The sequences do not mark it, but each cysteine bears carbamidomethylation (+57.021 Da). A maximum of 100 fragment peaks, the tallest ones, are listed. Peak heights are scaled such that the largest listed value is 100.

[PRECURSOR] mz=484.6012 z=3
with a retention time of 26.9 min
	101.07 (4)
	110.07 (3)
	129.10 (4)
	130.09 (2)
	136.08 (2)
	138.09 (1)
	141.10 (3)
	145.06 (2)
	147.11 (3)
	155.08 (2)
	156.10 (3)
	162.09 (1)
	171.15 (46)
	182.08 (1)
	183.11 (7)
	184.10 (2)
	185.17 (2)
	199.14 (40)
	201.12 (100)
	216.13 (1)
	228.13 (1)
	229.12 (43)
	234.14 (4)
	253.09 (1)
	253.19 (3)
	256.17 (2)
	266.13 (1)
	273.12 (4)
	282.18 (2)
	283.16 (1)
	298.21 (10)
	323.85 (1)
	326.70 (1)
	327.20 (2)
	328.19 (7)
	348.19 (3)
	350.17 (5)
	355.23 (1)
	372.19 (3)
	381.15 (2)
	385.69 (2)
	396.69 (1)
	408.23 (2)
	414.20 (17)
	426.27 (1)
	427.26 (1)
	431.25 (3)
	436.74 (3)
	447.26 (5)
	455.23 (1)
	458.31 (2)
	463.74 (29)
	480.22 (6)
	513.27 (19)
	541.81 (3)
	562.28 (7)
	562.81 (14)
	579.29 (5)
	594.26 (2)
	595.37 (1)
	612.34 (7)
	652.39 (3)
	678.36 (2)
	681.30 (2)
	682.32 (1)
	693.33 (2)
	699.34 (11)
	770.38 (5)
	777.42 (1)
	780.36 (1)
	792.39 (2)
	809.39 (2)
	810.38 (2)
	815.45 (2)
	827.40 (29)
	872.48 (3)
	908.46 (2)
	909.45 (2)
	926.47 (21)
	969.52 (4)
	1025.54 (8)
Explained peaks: {"147.11": "y1", "234.14": "y2", "348.19": "y3", "447.26": "y4", "562.28": "y5", "699.34": "y6", "350.17": "y6++", "770.38": "y7", "385.69": "y7++", "827.40": "y8", "414.20": "y8++", "926.47": "y9", "463.74": "y9++", "1025.54": "y10", "513.27": "y10++", "562.81": "y11++", "612.34": "y12++", "229.12": "b2", "328.19": "b3", "427.26": "b4", "129.10": "y1-H2O", "130.09": "y1-NH3", "216.13": "y2-H2O", "682.32": "y6-NH3", "809.39": "y8-H2O", "810.38": "y8-NH3", "908.46": "y9-H2O", "909.45": "y9-NH3", "201.12": "a2", "171.15": "int(VV-CO)", "199.14": "int(VV)", "228.13": "int(VGA)", "253.09": "int(HD)", "256.17": "int(VVG)", "266.13": "int(GAH)", "298.21": "int(VVV)", "327.20": "int(VVGA)", "355.23": "int(VVVG)", "381.15": "int(GAHD)", "110.07": "immonium H"}
Peptide candidates:
  DLVVVVGAHDVNSK (99%)
Mods: none | Theoretical neutral mass: 1450.7780 Da | Precursor mass error: +2.6 ppm | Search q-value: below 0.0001 | Source protein: limulus clotting factor C (NEZAVI_LOCUS14981, A0A9P0MWT7)
Another precursor seems to contribute: SGQVIPGYGHAVLR (3+), giving b2 145.06, b3 273.12, b4 372.19, y4 458.31, y5 595.37, y6 652.39, y7 815.45, y8 872.48, y9 969.52

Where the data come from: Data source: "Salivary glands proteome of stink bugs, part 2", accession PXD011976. The sample analysed here came from Nezara viridula. Salivary glands from four mature females dissected, crushed and sonicated in extraction buffer; reduced, alkylated, cleaned up with a 2D Clean-Up Kit, digested in solution with trypsin; LC-MS/MS on Q Exactive Plus, positive ion mode. Sample details: material: salivary glands; sex and stage: mature female; extract: soluble protein extract, trypsin digest. The proteins had been digested by trypsin. Measurements were performed with Q Exactive Plus as the instrument.